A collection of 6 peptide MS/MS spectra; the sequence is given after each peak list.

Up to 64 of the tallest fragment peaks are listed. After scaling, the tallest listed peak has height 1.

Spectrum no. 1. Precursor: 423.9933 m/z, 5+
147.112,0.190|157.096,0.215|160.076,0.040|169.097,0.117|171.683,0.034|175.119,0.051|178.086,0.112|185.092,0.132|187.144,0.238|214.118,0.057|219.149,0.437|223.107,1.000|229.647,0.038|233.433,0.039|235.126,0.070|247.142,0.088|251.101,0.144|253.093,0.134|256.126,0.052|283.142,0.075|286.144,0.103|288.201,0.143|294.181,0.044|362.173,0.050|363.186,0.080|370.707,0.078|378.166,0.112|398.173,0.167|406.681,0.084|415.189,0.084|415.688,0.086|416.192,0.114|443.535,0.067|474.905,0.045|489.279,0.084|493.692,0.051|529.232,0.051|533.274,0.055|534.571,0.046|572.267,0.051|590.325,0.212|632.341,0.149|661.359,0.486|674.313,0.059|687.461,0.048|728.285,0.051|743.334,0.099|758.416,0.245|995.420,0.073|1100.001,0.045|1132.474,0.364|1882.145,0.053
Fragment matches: 147.11 is y1, 223.11 is a2, 251.10 is b2, 286.14 is y5^2, 362.17 is FVD internal, 363.19 is y3, 378.17 is y10^3, 398.17 is b3, 743.33 is y7, 995.42 is y9, 1132.47 is y10
Likeliest peptide: SYFVDGTTIHDHGDAHSEK (good)
Residues the ladder does not order: S1-Y2, V4-I9, D11-H12, G13-D14, A15-H16, S17-E18

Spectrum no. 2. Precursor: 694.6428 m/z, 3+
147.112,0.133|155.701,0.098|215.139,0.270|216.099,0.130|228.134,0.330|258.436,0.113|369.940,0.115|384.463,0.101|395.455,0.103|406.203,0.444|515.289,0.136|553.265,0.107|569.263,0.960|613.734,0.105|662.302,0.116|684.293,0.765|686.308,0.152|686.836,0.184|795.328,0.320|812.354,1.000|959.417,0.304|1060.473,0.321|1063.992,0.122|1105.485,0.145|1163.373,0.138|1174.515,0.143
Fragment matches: 216.10 is NT internal, 228.13 is b2, 406.20 is y4, 569.26 is y5, 684.29 is y6, 686.31 is y12-H2O^2, 795.33 is y7-NH3, 812.35 is y7, 959.42 is y8, 1060.47 is y9, 1105.49 is b10-H2O, 1174.52 is y10
Likeliest peptide: LNTSYNNTNTFQDYGSSR (good)
Residues the ladder does not order: L1-N2, T3-T8, G15-R18

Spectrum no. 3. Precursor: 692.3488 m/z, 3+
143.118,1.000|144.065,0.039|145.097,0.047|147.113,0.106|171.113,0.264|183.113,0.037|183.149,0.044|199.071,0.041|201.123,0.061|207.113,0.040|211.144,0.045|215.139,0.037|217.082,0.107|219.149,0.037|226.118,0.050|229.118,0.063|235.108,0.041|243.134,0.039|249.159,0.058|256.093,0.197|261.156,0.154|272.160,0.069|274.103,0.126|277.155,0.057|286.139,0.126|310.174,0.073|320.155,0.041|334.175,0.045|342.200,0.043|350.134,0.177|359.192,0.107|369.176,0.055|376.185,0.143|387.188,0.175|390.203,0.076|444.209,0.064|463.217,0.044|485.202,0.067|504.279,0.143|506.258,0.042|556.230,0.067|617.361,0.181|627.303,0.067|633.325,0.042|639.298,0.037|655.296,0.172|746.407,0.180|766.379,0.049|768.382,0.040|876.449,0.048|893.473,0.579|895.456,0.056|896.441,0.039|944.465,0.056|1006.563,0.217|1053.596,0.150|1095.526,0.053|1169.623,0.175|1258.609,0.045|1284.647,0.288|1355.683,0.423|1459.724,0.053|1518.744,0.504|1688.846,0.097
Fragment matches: 143.12 is a2, 147.11 is y1, 171.11 is b2, 199.07 is DT-H2O internal, 201.12 is ID-CO internal, 207.11 is YA-CO internal, 215.14 is EL-CO internal, 217.08 is DT internal, 229.12 is ID internal, 235.11 is YA internal, 243.13 is EL internal, 249.16 is IY-CO internal, 256.09 is DTG-H2O internal, 261.16 is y2, 272.16 is TGI internal, 274.10 is DTG internal, 277.16 is IY internal, 286.14 is b3, 334.18 is GIY internal, 350.13 is YAD internal, 359.19 is a4, 369.18 is b4-H2O, 376.19 is y3, 387.19 is b4, 390.20 is IFE internal, 444.21 is b5, 463.22 is IYAD internal, 504.28 is y4, 617.36 is y5, 746.41 is y6, 876.45 is y7-NH3, 893.47 is y7, 895.46 is y15^2, 944.47 is y16-NH3^2, 1006.56 is y8, 1169.62 is y9, 1284.65 is y10, 1355.68 is y11, 1518.74 is y12, 1688.85 is y14
Likeliest peptide: GIDTGIYADYIFELKDNK (firm)
Residues the ladder does not order: G1-I2

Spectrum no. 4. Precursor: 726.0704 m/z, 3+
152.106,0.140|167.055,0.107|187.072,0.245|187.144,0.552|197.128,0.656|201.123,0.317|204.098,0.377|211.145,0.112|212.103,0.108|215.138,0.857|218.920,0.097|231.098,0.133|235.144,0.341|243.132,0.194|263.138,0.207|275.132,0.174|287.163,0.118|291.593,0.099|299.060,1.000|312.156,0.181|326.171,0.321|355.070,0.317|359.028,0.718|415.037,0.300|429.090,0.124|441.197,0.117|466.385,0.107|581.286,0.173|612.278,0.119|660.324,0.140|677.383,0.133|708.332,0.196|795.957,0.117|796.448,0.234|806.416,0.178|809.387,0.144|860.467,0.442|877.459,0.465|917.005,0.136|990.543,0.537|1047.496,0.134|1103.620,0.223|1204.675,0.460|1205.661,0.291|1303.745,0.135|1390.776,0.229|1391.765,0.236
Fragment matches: 187.14 is a2, 197.13 is b2-H2O, 201.12 is SL internal, 215.14 is b2, 231.10 is TE internal, 243.13 is EI internal, 287.16 is y5-NH3^2, 326.17 is b3-H2O, 677.38 is y6, 795.96 is y15^2, 806.42 is y7, 860.47 is y16^2, 877.46 is y8, 917.01 is y17^2, 990.54 is y9, 1103.62 is y10, 1204.68 is y11, 1303.75 is y12, 1390.78 is y13
Likeliest peptide: LTEIESLSVTLLAESVKSEK (firm)
Residues the ladder does not order: L1-T2, S6-L7, S15-K20

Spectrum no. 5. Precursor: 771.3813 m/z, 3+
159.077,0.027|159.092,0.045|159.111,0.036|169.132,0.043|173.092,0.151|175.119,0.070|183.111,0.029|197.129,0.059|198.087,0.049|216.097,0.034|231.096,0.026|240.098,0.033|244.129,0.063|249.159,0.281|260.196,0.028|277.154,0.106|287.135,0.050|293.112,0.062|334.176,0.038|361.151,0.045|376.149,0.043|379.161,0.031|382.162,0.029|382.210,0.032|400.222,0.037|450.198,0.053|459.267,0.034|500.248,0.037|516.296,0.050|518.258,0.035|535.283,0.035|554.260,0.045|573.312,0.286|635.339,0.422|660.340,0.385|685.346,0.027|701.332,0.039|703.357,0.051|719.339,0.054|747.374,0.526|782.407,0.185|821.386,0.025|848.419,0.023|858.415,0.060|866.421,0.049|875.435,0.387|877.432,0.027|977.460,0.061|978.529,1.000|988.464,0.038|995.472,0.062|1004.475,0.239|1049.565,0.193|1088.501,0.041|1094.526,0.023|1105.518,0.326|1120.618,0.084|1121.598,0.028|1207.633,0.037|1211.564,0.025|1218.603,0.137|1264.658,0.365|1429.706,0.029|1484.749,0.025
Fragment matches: 159.08 is AS internal, 173.09 is b2, 175.12 is y1, 198.09 is QS-H2O internal, 216.10 is QS internal, 231.10 is TE internal, 244.13 is b3, 249.16 is LY-CO internal, 277.15 is LY internal, 293.11 is YE internal, 459.27 is y4, 516.30 is y5, 573.31 is y6, 660.34 is y7, 685.35 is b8-H2O, 703.36 is b8, 747.37 is y8, 848.42 is b9-H2O, 858.42 is y9-NH3, 866.42 is b9, 875.44 is y9, 977.46 is b10-H2O, 995.47 is b10, 1004.48 is y10, 1088.50 is y11-NH3, 1094.53 is b11, 1105.52 is y11, 1207.63 is b12, 1218.60 is y12, 1429.71 is y14-NH3
Likeliest peptide: TAASSTALYEVLTEQSSGGGNIR (firm)
Residues the ladder does not order: T1-A2, S4-L8, G20-I22

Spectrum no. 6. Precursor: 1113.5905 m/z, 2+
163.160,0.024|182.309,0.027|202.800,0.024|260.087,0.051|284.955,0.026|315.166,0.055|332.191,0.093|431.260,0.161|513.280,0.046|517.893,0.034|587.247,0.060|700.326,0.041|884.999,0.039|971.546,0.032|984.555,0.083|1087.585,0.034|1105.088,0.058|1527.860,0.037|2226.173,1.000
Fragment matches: 260.09 is b3, 315.17 is y3-NH3, 332.19 is y3, 431.26 is y4, 587.25 is b7, 700.33 is b8, 971.55 is y9, 1105.09 is precursor-NH3^2, 2226.17 is precursor
Likeliest peptide: SGDAQGALAQLKDAENLIVNAK (good)
Residues the ladder does not order: S1-D3, A4-A7, A9-D13, A14-I18, N20-K22

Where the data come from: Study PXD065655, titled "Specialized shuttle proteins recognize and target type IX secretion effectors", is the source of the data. The specimen is from Flavobacterium johnsoniae. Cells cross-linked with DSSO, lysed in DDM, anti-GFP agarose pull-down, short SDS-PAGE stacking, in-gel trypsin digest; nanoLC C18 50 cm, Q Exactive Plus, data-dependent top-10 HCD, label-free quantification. Digestion: trypsin. The measurements were made on Q Exactive Plus. Peaks come from MaxQuant's processed lists, in which most multiply charged fragments are given as 1+.